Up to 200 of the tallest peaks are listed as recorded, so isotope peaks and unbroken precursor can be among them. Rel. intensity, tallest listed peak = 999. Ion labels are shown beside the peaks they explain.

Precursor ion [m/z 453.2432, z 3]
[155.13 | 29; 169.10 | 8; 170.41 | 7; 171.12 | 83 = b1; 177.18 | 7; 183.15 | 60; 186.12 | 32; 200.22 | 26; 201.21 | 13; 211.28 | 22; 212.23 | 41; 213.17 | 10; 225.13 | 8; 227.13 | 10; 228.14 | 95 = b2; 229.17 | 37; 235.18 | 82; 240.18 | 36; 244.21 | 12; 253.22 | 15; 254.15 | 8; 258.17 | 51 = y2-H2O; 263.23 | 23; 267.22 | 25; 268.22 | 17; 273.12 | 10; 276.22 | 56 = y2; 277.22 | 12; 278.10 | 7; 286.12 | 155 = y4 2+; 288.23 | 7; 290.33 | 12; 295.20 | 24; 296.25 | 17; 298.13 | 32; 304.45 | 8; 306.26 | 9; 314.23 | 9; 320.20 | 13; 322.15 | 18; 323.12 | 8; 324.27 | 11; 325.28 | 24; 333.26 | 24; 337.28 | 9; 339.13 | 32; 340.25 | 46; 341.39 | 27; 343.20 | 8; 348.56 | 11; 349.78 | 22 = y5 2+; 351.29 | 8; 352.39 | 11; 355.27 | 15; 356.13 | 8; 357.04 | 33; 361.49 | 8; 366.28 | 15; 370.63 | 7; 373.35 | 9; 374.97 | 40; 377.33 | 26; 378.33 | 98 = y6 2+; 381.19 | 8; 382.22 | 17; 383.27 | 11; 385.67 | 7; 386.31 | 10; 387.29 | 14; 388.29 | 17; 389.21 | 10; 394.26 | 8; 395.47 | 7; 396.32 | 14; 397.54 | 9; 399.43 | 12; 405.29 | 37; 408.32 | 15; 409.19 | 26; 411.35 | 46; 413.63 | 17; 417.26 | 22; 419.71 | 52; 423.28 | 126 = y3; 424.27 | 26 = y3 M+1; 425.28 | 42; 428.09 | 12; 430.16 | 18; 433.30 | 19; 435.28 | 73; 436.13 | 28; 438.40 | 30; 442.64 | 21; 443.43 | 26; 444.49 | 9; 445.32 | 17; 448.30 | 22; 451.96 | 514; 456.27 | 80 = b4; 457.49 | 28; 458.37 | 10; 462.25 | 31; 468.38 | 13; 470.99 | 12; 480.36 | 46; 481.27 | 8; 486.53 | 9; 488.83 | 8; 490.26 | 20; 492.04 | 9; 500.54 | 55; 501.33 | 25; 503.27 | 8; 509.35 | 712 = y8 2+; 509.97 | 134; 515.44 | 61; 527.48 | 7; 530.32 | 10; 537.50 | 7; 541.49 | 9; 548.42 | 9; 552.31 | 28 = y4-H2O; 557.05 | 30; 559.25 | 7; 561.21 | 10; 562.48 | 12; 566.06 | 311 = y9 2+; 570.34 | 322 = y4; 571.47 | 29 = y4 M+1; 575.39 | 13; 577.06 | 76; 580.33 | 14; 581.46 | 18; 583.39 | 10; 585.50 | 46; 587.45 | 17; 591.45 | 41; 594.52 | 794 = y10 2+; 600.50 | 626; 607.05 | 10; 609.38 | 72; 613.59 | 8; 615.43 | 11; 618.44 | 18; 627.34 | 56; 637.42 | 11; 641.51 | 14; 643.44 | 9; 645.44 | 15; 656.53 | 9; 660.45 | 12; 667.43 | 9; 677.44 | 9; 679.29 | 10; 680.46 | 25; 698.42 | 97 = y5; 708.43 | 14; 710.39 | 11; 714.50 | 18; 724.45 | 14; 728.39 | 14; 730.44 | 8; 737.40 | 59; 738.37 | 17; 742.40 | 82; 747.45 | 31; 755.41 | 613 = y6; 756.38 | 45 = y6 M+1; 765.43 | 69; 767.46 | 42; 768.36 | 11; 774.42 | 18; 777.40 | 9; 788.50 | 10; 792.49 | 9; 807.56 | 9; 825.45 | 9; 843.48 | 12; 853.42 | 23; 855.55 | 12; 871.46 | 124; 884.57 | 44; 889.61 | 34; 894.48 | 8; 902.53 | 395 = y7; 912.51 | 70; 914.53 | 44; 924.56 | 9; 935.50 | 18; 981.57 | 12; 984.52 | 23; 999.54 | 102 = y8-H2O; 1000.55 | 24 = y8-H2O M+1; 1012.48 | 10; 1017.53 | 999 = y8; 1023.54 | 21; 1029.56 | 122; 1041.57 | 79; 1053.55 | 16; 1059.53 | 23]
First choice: [+57.0215]-LGIDFGKFFEK (likely)

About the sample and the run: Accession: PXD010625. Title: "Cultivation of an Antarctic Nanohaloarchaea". Sample conditions: run type: fraction series; organism: Candidatus Nanohaloarchaeum antarcticus with Halorubrum lacusprofundi (enrichment co-culture); material: cells (whole cell protein extract); extract: SDS-PAGE gel slice, in-gel trypsin digest; fraction: gel slice 52-95 kDa. The enzyme used for digestion was trypsin. What were the spectra measured on? Orbitrap Fusion Lumos. Fragment m/z values are accurate only to about 0.5.